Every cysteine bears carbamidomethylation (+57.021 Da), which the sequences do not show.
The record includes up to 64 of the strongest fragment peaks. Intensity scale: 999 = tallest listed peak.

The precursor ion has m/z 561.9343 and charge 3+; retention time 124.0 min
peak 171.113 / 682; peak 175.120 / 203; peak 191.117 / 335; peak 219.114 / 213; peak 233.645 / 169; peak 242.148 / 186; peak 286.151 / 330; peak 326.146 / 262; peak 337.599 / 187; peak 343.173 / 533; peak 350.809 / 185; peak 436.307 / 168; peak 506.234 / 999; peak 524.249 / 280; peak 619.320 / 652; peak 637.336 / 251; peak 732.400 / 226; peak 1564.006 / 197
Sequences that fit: unknown

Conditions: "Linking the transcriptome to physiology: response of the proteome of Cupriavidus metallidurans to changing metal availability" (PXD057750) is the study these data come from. Sample: Cupriavidus metallidurans CH34. The peptides result from digestion with trypsin. The measurements used Orbitrap Exploris 480 as the mass spectrometer and HCD for fragmentation.